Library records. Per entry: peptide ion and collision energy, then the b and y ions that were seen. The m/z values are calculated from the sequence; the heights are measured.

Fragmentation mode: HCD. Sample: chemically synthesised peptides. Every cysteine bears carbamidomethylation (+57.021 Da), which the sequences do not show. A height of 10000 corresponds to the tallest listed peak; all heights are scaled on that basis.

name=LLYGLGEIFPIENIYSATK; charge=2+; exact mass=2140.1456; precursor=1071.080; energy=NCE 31
Mass	INTENSITY	ion
147.113	452	y1
227.175	3315	b2
248.160	819	y2
319.198	642	y3
406.230	1914	y4
447.260	3857	b4
560.344	1272	b5
568.303	699	y10^2+
569.293	3113	y5
617.366	605	b6
641.838	356	y11^2+
682.377	981	y6
746.408	2712	b7
796.420	1488	y7
859.492	972	b8
876.464	105	y16^2+
925.463	1331	y8
957.996	140	y17^2+
1006.561	242	b9
1014.538	168	y18^2+
1038.547	435	y9
1135.599	10000	y10
1282.668	7407	y11
1395.752	2288	y12
1524.794	832	y13
1581.816	3022	y14
1694.900	270	y15
1751.921	543	y16

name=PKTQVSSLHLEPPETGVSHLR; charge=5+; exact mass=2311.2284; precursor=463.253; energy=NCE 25
Mass	INTENSITY	ion
175.119	481	y1
213.135	490	y3^2+
226.155	533	b2
256.651	1780	y4^2+
257.149	464	y7^3+
277.668	529	b5^2+
288.203	516	y2
300.163	104	y8^3+
306.185	616	y5^2+
326.850	1181	b9^3+
332.514	336	y9^3+
334.696	1239	y6^2+
364.545	775	b10^3+
364.865	5156	y10^3+
385.219	2428	y7^2+
407.559	5234	b11^3+
421.243	239	b8^2+
425.262	1356	y3
439.910	3203	b12^3+
445.574	158	y12^3+
449.741	551	y8^2+
455.261	1338	b4
472.261	298	b13^3+
489.772	2961	b9^2+
491.260	663	y13^3+
498.267	2939	y9^2+
512.294	4424	y4
515.275	299	b14^3+
546.314	740	b10^2+
546.793	10000	y10^2+
548.958	179	b15^3+
554.330	266	b5
557.965	975	y15^3+
567.965	187	b16^3+
586.976	3289	y16^3+
610.835	3899	b11^2+
619.999	540	y17^3+
659.362	2876	b12^2+
668.384	1289	y6
769.432	820	y7
772.409	1021	b14^2+
841.478	253	b8
851.444	420	b16^2+
898.474	276	y8
995.527	356	y9

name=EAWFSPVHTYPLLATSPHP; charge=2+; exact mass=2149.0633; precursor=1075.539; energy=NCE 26
Mass	INTENSITY	ion
253.130	1564	y2
350.182	4619	y3
387.166	1558	b3
437.214	1775	y4
534.235	1219	b4
538.262	1428	y5
609.299	2238	y6
621.267	1115	b5
667.349	981	y12^2+
722.383	987	y7
765.409	4478	y14^2+
806.912	1287	b14^2+
808.925	4072	y15^2+
882.459	2102	y16^2+
932.520	4167	y9
954.447	2551	b8
975.499	2025	y17^2+
1011.018	739	y18^2+
1018.007	10000	b18^2+
1055.495	1605	b9
1095.583	2430	y10
1196.631	2886	y11
1218.558	2146	b10
1333.690	2810	y12
1428.695	1000	b12
1529.811	3162	y14
1541.779	1642	b13
1612.816	1792	b14
1616.843	1787	y15
1713.864	825	b15
1800.896	2505	b16